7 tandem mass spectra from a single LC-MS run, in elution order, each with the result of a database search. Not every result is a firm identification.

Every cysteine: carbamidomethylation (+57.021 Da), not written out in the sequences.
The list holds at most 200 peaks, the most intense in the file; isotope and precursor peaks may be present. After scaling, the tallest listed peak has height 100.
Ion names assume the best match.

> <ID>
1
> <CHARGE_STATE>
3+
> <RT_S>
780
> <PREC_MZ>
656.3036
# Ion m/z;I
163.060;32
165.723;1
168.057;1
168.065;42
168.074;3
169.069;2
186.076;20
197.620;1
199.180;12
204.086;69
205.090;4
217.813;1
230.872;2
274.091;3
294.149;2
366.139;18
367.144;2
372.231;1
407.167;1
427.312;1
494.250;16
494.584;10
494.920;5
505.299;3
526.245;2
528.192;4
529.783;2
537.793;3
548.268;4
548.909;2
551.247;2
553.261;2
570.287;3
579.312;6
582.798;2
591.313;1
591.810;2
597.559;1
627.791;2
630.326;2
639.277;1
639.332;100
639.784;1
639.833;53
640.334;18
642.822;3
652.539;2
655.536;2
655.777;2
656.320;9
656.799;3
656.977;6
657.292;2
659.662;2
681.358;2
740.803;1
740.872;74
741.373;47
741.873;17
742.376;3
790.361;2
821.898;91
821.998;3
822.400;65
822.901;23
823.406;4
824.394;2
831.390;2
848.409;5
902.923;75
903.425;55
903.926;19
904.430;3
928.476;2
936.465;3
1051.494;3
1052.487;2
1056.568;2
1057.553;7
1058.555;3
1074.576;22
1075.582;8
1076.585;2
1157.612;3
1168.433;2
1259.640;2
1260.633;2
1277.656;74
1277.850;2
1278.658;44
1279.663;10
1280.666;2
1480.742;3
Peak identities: 168.065: HexNAc-2H2O, 169.069: HexNAc-2H2O isotope, 186.076: HexNAc-H2O, 199.180: a2, 204.086: HexNAc, 205.090: HexNAc isotope, 366.139: HexHexNAc, 367.144: HexHexNAc isotope, 494.250: Y2+++, 494.584: Y2+++ isotope, 494.920: Y2+++ 2nd isotope, 505.299: y4, 528.192: Hex2HexNAc, 537.793: Y0++, 548.268: Y3+++, 553.261: b5-NH3, 570.287: b5, 639.332: Y1++, 639.833: Y1++ isotope, 640.334: Y1++ 2nd isotope, 681.358: b6-NH3, 740.872: Y2++, 741.373: Y2++ isotope, 741.873: Y2++ 2nd isotope, 742.376: Y2++ 3rd isotope, 821.898: Y3++, 822.400: Y3++ isotope, 822.901: Y3++ 2nd isotope, 823.406: Y3++ 3rd isotope, 831.390: y7-NH3, 848.409: y7, 902.923: Y4++, 903.425: Y4++ isotope, 903.926: Y4++ 2nd isotope, 904.430: Y4++ 3rd isotope, 928.476: b8, 1074.576: Y0, 1075.582: Y0 isotope, 1076.585: Y0 2nd isotope, 1277.656: Y1, 1278.658: Y1 isotope, 1279.663: Y1 2nd isotope, 1280.666: Y1 3rd isotope, 1480.742: Y2
ID: LIDNN[Glycan:HexNAc2Hex3]KTEK
Confidence: good
Also possible: n/a
Bonds covered: 3 of 8; Observed mass: 1965.889 Da; Order taken from the database: D3-N5, K6-E8

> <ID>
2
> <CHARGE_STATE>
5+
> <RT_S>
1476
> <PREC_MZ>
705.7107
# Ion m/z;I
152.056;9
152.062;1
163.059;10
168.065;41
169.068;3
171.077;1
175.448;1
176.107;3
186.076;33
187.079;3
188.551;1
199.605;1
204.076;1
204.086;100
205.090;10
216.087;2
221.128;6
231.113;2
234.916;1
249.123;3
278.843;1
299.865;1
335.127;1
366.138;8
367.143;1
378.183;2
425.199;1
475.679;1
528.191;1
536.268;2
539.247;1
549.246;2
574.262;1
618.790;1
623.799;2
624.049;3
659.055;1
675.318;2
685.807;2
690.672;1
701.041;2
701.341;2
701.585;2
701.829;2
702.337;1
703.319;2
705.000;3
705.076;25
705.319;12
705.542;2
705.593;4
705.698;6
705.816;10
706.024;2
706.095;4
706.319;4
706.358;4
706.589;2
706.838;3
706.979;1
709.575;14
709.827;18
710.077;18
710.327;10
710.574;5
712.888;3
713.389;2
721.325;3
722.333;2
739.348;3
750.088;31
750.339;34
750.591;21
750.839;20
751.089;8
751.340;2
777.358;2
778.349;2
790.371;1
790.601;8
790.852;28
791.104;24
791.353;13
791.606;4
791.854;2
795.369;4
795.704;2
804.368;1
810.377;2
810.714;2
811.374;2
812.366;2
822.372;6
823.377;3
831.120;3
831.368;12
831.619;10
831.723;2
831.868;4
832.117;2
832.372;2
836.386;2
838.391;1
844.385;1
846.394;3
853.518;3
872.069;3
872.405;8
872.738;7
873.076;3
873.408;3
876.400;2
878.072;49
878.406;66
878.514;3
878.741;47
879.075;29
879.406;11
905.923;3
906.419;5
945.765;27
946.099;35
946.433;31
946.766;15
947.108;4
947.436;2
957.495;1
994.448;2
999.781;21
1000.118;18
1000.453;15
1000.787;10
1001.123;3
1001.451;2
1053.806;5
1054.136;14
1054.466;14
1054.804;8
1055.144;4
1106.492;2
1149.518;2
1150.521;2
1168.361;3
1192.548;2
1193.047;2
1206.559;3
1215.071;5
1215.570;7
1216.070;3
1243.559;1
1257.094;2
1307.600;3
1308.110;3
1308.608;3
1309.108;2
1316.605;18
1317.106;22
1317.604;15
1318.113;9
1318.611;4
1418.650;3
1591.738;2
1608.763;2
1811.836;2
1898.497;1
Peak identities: 168.065: HexNAc-2H2O, 169.068: HexNAc-2H2O isotope, 186.076: HexNAc-H2O, 187.079: HexNAc-H2O isotope, 204.086: HexNAc, 205.090: HexNAc isotope, 221.128: a2, 231.113: b2-H2O, 249.123: b2, 366.138: HexHexNAc, 367.143: HexHexNAc isotope, 378.183: b3-H2O, 528.191: Hex2HexNAc, 536.268: y5, 685.807: b12++, 703.319: b6-H2O, 709.575: Y2++++, 709.827: Y2++++ isotope, 710.077: Y2++++ 2nd isotope, 710.327: Y2++++ 3rd isotope, 721.325: b6, 722.333: b6 isotope, 750.088: Y3++++, 750.339: Y3++++ isotope, 750.591: Y3++++ 2nd isotope, 750.839: Y3++++ 3rd isotope, 790.601: Y4++++, 790.852: Y4++++ isotope, 791.104: Y4++++ 2nd isotope, 791.353: Y4++++ 3rd isotope, 795.369: y14-H2O++, 804.368: y14++, 810.377: Y0+++, 810.714: Y0+++ isotope, 822.372: b7, 823.377: b7 isotope, 831.120: Y5++++, 846.394: y15-NH3++, 878.072: Y1+++, 878.406: Y1+++ isotope, 878.741: Y1+++ 2nd isotope, 879.075: Y1+++ 3rd isotope, 945.765: Y2+++, 946.099: Y2+++ isotope, 946.433: Y2+++ 2nd isotope, 946.766: Y2+++ 3rd isotope, 999.781: Y3+++, 1000.118: Y3+++ isotope, 1000.453: Y3+++ 2nd isotope, 1000.787: Y3+++ 3rd isotope, 1053.806: Y4+++, 1054.136: Y4+++ isotope, 1054.466: Y4+++ 2nd isotope, 1054.804: Y4+++ 3rd isotope, 1215.071: Y0++, 1215.570: Y0++ isotope, 1216.070: Y0++ 2nd isotope, 1307.600: y11-NH3, 1308.608: y11-NH3 isotope, 1316.605: Y1++, 1317.106: Y1++ isotope, 1317.604: Y1++ 2nd isotope, 1318.113: Y1++ 3rd isotope
ID: FTFTSHTPGEHQICLHSN[Glycan:HexNAc3Hex3]STK
Confidence: good
Also possible: n/a
Bonds covered: 5 of 20; Observed mass: 3523.517 Da; Order taken from the database: F1-T2, F3-H6, P8-Q12, I13-H16, S17-K21

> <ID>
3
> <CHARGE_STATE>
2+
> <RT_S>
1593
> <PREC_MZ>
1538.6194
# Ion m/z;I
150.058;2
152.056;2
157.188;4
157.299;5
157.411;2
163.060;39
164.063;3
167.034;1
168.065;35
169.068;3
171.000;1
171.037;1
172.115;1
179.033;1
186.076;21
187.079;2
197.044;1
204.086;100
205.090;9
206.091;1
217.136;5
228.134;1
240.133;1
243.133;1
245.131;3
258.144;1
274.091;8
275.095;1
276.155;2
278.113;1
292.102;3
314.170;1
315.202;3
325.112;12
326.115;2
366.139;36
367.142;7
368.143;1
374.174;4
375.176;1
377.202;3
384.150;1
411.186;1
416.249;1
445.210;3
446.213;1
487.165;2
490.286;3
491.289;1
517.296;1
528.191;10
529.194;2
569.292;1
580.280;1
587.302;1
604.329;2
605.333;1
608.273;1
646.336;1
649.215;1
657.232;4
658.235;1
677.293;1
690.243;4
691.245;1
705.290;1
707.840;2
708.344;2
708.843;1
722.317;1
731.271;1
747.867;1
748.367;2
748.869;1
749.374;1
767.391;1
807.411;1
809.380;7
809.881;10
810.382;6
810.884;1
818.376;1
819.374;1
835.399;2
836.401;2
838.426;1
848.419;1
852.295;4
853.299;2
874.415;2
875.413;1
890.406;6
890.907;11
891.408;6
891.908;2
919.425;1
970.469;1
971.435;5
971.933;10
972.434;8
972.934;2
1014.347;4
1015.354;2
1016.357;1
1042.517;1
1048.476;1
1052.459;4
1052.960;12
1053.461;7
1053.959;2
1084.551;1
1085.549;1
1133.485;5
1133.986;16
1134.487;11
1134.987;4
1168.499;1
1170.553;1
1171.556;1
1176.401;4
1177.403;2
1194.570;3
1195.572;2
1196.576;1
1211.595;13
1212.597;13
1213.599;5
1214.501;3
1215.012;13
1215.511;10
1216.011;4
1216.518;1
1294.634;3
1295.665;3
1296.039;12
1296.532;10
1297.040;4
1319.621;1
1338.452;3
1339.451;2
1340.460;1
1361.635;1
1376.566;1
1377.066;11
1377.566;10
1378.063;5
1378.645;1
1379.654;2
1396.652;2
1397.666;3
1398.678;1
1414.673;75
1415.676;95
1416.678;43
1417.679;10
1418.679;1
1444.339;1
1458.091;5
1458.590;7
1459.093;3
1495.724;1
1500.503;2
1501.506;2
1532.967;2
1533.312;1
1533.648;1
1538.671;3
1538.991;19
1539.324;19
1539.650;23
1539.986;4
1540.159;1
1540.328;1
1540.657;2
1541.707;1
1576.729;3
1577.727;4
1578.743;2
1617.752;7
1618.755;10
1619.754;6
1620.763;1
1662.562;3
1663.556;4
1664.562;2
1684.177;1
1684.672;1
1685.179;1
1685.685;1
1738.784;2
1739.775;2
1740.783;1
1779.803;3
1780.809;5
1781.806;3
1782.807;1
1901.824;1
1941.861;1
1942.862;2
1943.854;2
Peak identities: 168.065: HexNAc-2H2O, 169.068: HexNAc-2H2O isotope, 186.076: HexNAc-H2O, 187.079: HexNAc-H2O isotope, 204.086: HexNAc, 205.090: HexNAc isotope, 206.091: HexNAc 2nd isotope, 217.136: a2, 228.134: NL internal, 243.133: LE internal, 245.131: b2, 258.144: y2-H2O, 276.155: y2, 278.113: YN internal, 314.170: LEA internal, 366.139: HexHexNAc, 367.142: HexHexNAc isotope, 368.143: HexHexNAc 2nd isotope, 374.174: b3, 375.176: b3 isotope, 377.202: y3, 445.210: b4, 446.213: b4 isotope, 490.286: y4, 491.289: y4 isotope, 528.191: Hex2HexNAc, 529.194: Hex2HexNAc isotope, 580.280: a5, 587.302: y5-NH3, 604.329: y5, 605.333: y5 isotope, 608.273: b5, 705.290: b6-NH3, 707.840: Y1++, 708.344: Y1++ isotope, 708.843: Y1++ 2nd isotope, 722.317: b6, 767.391: y6, 807.411: a7, 809.380: Y2++, 809.881: Y2++ isotope, 810.382: Y2++ 2nd isotope, 810.884: Y2++ 3rd isotope, 835.399: b7, 836.401: b7 isotope, 890.406: Y3++, 890.907: Y3++ isotope, 891.408: Y3++ 2nd isotope, 891.908: Y3++ 3rd isotope, 919.425: b8-NH3, 971.435: Y4++, 971.933: Y4++ isotope, 972.434: Y4++ 2nd isotope, 972.934: Y4++ 3rd isotope, 1052.459: Y5++, 1211.595: Y0, 1212.597: Y0 isotope, 1213.599: Y0 2nd isotope, 1414.673: Y1, 1415.676: Y1 isotope, 1416.678: Y1 2nd isotope, 1417.679: Y1 3rd isotope, 1617.752: Y2, 1618.755: Y2 isotope, 1619.754: Y2 2nd isotope, 1620.763: Y2 3rd isotope, 1779.803: Y3, 1780.809: Y3 isotope, 1781.806: Y3 2nd isotope, 1782.807: Y3 3rd isotope, 1941.861: Y4, 1942.862: Y4 isotope, 1943.854: Y4 2nd isotope
ID: MLEAYNLTEK carrying about 1865 Da of N-glycan of unsettled composition
Confidence: good
Also possible: n/a
Observed mass: 3075.224 Da

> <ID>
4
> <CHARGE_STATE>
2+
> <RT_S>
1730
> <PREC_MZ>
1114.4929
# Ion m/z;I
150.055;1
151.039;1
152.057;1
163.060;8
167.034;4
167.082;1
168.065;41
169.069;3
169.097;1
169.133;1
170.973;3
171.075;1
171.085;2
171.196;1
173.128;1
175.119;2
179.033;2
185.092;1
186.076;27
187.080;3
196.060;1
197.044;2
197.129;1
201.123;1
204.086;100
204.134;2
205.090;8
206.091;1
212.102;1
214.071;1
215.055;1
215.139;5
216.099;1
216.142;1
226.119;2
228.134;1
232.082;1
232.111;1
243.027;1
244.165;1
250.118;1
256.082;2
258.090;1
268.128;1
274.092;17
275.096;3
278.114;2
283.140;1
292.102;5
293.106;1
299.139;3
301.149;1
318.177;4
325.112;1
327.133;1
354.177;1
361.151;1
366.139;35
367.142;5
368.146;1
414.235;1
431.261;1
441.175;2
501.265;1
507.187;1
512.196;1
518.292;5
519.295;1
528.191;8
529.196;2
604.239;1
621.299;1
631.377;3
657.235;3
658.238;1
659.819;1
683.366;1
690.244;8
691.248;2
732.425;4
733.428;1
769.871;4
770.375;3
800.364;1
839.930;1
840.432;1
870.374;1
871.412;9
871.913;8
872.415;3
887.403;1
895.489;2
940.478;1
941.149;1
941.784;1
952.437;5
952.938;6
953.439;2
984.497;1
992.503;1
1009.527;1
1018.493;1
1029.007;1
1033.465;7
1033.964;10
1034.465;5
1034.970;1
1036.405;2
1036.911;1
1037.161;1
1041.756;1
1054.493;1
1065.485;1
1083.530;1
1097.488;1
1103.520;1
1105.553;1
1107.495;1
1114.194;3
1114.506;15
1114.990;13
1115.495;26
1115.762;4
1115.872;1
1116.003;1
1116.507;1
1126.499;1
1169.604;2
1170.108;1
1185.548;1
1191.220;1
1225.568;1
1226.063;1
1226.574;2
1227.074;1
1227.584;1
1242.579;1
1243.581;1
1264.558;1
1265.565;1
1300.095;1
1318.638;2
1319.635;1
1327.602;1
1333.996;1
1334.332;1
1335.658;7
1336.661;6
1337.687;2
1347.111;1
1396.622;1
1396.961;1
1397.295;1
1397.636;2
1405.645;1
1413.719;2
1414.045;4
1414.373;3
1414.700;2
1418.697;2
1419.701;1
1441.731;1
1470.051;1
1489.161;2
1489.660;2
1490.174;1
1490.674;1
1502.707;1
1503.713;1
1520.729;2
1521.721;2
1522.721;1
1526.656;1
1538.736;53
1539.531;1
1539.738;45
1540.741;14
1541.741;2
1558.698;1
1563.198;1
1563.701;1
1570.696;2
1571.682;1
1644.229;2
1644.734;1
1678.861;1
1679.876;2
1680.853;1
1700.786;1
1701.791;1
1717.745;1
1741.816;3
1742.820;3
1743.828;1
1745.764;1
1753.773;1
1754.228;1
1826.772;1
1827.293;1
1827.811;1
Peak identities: 168.065: HexNAc-2H2O, 169.069: HexNAc-2H2O isotope, 173.128: LS-CO internal, 186.076: HexNAc-H2O, 187.080: HexNAc-H2O isotope, 197.129: TL-H2O internal, 201.123: LS internal, 204.086: HexNAc, 204.134: y2, 205.090: HexNAc isotope, 206.091: HexNAc 2nd isotope, 215.139: TL internal, 216.142: TL internal isotope, 228.134: IN internal, 250.118: YN-CO internal, 278.114: YN internal, 299.139: a2, 301.149: y3-NH3, 318.177: y3, 327.133: b2, 366.139: HexHexNAc, 367.142: HexHexNAc isotope, 368.146: HexHexNAc 2nd isotope, 431.261: y4, 441.175: b3, 518.292: y5, 519.295: y5 isotope, 528.191: Hex2HexNAc, 529.196: Hex2HexNAc isotope, 604.239: b4, 631.377: y6, 732.425: y7, 733.428: y7 isotope, 769.871: Y1++, 770.375: Y1++ isotope, 800.364: b6-H2O, 871.412: Y2++, 871.913: Y2++ isotope, 872.415: Y2++ 2nd isotope, 895.489: y8, 952.437: Y3++, 952.938: Y3++ isotope, 953.439: Y3++ 2nd isotope, 1033.465: Y4++, 1033.964: Y4++ isotope, 1034.465: Y4++ 2nd isotope, 1034.970: Y4++ 3rd isotope, 1335.658: Y0, 1336.661: Y0 isotope, 1538.736: Y1, 1539.738: Y1 isotope, 1540.741: Y1 2nd isotope, 1541.741: Y1 3rd isotope, 1741.816: Y2, 1742.820: Y2 isotope, 1743.828: Y2 2nd isotope
ID: YYNYTLSINGK, glycosylated (about 892 Da of glycan, composition uncertain)
Confidence: good
Also possible: n/a
Observed mass: 2226.971 Da

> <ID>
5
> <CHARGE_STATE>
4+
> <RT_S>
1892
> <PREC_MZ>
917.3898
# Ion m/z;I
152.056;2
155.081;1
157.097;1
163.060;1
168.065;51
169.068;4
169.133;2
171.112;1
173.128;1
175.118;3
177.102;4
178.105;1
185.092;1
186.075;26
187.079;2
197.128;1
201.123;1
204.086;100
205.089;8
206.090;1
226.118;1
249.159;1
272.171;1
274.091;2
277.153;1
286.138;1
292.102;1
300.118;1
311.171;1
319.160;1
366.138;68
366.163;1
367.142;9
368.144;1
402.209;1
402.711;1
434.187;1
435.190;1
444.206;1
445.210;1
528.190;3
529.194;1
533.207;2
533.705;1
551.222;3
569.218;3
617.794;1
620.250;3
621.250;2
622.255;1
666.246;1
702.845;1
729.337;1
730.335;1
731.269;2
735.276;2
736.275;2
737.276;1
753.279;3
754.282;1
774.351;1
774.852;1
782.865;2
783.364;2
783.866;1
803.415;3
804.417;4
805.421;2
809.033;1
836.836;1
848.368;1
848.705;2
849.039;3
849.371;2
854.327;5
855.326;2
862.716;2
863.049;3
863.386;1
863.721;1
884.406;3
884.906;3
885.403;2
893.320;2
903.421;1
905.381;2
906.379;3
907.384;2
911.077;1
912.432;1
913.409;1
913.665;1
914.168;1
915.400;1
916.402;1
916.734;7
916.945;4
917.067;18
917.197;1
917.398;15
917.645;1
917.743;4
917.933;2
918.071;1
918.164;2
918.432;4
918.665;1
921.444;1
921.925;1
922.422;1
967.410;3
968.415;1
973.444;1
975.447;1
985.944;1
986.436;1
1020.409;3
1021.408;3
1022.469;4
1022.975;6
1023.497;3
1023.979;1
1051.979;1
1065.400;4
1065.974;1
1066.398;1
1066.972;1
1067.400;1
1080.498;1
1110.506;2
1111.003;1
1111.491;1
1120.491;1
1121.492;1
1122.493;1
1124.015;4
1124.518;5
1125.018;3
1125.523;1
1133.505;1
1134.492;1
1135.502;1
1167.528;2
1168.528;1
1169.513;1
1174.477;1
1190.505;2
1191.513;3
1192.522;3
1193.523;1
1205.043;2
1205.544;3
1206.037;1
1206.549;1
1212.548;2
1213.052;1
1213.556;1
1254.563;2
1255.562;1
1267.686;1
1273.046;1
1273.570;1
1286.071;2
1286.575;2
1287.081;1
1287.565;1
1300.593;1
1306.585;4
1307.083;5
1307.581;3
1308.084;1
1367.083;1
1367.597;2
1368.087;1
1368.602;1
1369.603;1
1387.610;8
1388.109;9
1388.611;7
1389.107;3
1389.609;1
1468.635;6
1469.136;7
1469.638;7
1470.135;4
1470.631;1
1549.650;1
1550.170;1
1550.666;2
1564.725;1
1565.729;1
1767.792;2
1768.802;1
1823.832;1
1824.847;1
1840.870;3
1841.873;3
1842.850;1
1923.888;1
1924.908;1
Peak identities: 168.065: HexNAc-2H2O, 169.068: HexNAc-2H2O isotope, 169.133: PV-CO internal, 173.128: SL-CO internal, 175.118: y1, 186.075: HexNAc-H2O, 187.079: HexNAc-H2O isotope, 197.128: PV internal, 201.123: SL internal, 204.086: HexNAc, 205.089: HexNAc isotope, 206.090: HexNAc 2nd isotope, 249.159: a2, 311.171: PVN internal, 366.138: HexHexNAc, 367.142: HexHexNAc isotope, 368.144: HexHexNAc 2nd isotope, 528.190: Hex2HexNAc, 529.194: Hex2HexNAc isotope, 533.207: y4-H2O, 551.222: y4, 735.276: y6-H2O, 736.275: y6-H2O isotope, 737.276: y6-H2O 2nd isotope, 753.279: y6, 754.282: y6 isotope, 782.865: y14++, 783.364: y14++ isotope, 783.866: y14++ 2nd isotope, 854.327: y7, 855.326: y7 isotope, 967.410: y8, 968.415: y8 isotope, 1022.469: Y1++, 1022.975: Y1++ isotope, 1080.498: y9, 1124.015: Y2++, 1124.518: Y2++ isotope, 1125.018: Y2++ 2nd isotope, 1125.523: Y2++ 3rd isotope, 1167.528: y10, 1168.528: y10 isotope, 1205.043: Y3++, 1205.544: Y3++ isotope, 1206.037: Y3++ 2nd isotope, 1206.549: Y3++ 3rd isotope, 1254.563: y11, 1255.562: y11 isotope, 1286.071: Y4++, 1286.575: Y4++ isotope, 1287.081: Y4++ 2nd isotope, 1564.725: y14, 1565.729: y14 isotope, 1840.870: Y0, 1841.873: Y0 isotope
ID: YLPVN[Glycan:HexNAc5Hex5]SSLLTSDCSER
Confidence: good
Also possible: n/a
Bonds covered: 9 of 15; Observed mass: 3665.530 Da; Order taken from the database: Y1-L2, P3-N5, S11-D12, C13-E15

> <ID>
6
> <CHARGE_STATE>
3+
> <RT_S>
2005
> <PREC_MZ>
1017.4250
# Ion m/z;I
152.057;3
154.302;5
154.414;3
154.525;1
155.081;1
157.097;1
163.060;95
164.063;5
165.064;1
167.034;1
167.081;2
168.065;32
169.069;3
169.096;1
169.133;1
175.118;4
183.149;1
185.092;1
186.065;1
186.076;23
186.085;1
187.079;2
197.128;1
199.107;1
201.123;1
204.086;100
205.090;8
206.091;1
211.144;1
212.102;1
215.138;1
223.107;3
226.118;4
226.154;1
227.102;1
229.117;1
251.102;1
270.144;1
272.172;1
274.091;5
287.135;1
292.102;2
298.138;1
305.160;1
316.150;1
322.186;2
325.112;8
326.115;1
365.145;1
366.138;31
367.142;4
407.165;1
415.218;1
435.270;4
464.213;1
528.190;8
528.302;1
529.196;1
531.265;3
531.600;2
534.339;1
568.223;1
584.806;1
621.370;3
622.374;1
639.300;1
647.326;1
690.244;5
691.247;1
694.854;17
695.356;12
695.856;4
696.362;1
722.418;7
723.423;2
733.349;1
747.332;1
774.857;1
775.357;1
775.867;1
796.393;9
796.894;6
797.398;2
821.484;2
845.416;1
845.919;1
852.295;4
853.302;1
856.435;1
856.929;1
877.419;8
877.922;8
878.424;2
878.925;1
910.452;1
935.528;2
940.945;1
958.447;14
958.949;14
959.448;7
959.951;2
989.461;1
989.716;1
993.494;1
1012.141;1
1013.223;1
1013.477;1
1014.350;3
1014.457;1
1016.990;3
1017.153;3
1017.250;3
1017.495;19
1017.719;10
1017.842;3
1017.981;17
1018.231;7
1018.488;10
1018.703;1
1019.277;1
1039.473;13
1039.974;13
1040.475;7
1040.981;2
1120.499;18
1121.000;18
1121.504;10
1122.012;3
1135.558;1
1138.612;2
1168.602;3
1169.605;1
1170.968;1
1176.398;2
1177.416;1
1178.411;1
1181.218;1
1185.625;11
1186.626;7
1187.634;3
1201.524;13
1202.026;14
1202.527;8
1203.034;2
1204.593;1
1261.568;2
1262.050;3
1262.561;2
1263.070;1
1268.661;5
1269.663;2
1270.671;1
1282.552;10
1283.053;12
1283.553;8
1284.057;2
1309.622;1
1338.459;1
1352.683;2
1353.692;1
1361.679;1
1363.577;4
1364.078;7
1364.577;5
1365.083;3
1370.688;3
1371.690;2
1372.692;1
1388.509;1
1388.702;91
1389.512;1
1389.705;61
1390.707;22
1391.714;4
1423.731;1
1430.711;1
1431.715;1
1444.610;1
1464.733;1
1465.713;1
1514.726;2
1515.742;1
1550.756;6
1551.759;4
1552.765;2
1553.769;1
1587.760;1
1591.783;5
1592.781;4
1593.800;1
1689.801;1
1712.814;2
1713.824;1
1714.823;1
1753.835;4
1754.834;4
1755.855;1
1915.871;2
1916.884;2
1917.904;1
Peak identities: 168.065: HexNAc-2H2O, 169.069: HexNAc-2H2O isotope, 175.118: y1, 186.076: HexNAc-H2O, 187.079: HexNAc-H2O isotope, 201.123: VT internal, 204.086: HexNAc, 205.090: HexNAc isotope, 206.091: HexNAc 2nd isotope, 223.107: a2, 251.102: b2, 322.186: y2, 365.145: b3, 366.138: HexHexNAc, 367.142: HexHexNAc isotope, 435.270: y3, 464.213: b4, 528.190: Hex2HexNAc, 529.196: Hex2HexNAc isotope, 531.265: Y2+++, 531.600: Y2+++ isotope, 621.370: y5, 622.374: y5 isotope, 694.854: Y1++, 695.356: Y1++ isotope, 695.856: Y1++ 2nd isotope, 696.362: Y1++ 3rd isotope, 722.418: y6, 723.423: y6 isotope, 796.393: Y2++, 796.894: Y2++ isotope, 797.398: Y2++ 2nd isotope, 821.484: y7, 877.419: Y3++, 877.922: Y3++ isotope, 878.424: Y3++ 2nd isotope, 878.925: Y3++ 3rd isotope, 935.528: y8, 958.447: Y4++, 958.949: Y4++ isotope, 959.448: Y4++ 2nd isotope, 959.951: Y4++ 3rd isotope, 1039.473: Y5++, 1039.974: Y5++ isotope, 1040.475: Y5++ 2nd isotope, 1040.981: Y5++ 3rd isotope, 1185.625: Y0, 1186.626: Y0 isotope, 1187.634: Y0 2nd isotope, 1388.702: Y1, 1389.705: Y1 isotope, 1390.707: Y1 2nd isotope, 1391.714: Y1 3rd isotope, 1591.783: Y2, 1592.781: Y2 isotope, 1753.835: Y3, 1754.834: Y3 isotope, 1915.871: Y4, 1916.884: Y4 isotope
ID: SYNVTSVLFR plus an N-glycan near 1865 Da; its composition is open
Confidence: good
Also possible: n/a
Observed mass: 3049.253 Da

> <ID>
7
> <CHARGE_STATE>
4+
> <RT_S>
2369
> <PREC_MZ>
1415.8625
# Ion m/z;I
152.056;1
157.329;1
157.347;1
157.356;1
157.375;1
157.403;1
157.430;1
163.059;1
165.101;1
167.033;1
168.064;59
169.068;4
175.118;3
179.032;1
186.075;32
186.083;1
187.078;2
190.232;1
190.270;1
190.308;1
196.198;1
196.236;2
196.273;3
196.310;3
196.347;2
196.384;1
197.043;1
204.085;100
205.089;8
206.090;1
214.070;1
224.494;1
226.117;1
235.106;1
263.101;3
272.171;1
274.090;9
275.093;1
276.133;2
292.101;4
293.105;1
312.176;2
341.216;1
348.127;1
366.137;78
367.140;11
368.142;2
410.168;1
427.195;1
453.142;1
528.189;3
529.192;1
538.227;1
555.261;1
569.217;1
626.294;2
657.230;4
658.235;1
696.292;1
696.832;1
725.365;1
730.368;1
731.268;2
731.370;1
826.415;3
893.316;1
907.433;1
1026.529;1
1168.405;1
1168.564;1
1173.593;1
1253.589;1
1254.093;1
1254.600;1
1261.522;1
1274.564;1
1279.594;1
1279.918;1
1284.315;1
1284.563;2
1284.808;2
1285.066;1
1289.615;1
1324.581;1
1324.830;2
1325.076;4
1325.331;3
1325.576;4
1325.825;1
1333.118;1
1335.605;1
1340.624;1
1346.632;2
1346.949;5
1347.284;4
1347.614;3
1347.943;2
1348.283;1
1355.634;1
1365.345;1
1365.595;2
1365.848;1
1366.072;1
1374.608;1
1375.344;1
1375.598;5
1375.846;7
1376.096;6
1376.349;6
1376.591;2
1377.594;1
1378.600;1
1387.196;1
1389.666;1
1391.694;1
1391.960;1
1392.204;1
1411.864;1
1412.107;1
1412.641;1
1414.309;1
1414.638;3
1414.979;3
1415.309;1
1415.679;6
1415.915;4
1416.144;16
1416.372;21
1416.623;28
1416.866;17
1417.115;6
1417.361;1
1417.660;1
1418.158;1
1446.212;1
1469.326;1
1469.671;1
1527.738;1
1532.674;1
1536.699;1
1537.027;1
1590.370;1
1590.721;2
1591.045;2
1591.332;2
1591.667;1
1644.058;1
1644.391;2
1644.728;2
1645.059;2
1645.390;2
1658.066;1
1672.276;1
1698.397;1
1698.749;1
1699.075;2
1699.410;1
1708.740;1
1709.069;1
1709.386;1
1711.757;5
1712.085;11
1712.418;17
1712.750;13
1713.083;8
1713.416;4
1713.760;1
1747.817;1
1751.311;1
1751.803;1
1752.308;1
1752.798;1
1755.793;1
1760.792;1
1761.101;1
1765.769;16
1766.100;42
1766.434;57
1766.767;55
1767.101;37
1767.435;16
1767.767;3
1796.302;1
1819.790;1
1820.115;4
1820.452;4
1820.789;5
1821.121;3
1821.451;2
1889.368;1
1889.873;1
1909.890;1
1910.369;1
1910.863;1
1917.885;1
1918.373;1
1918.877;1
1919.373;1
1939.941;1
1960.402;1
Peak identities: none
ID: no confident match
Observed mass: 5659.421 Da

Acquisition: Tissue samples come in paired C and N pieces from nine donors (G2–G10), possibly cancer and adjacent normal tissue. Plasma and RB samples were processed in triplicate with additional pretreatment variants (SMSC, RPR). The sample was digested using trypsin. Tandem mass spectra were obtained by HCD.